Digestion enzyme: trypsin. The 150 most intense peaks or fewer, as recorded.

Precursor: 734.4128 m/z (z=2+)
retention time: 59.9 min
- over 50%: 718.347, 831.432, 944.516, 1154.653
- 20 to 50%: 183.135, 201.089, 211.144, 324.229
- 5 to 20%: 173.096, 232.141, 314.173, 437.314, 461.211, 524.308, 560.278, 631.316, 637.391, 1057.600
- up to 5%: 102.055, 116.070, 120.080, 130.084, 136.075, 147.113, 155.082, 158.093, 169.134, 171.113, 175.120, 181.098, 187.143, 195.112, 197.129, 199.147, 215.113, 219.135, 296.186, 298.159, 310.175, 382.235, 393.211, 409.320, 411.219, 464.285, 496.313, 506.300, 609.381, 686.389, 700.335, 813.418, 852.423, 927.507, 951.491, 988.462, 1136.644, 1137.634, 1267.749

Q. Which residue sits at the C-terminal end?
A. Arginine, R.

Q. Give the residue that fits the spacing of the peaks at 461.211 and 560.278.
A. The residue mass of valine (V) is 99.068, which matches the gap of 99.067.

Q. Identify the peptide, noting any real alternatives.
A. EALPLLLSAVNDGR
Probability: 99%
Runners-up: none in contention

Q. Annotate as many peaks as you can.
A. 102.055 a(1); 158.093 y(1)-NH3; 171.113 int(AV); 175.120 y(1); 201.089 b(2); 211.144 int(LP); 215.113 y(2)-NH3; 232.141 y(2); 314.173 b(3); 324.229 int(LPL); 393.211 b(4)-H2O; 411.219 b(4); 437.314 int(LPLL); 461.211 y(4); 496.313 a(5); 506.300 b(5)-H2O; 524.308 b(5); 560.278 y(5); 631.316 y(6); 637.391 b(6); 700.335 y(7)-H2O; 718.347 y(7); 813.418 y(8)-H2O; 831.432 y(8); 944.516 y(9); 1057.600 y(10); 1136.644 y(11)-H2O; 1137.634 y(11)-NH3; 1154.653 y(11)

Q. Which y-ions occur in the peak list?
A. y1, y2, y4, y5, y6, y7, y8, y9, y10 and y11.

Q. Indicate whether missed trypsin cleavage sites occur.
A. No.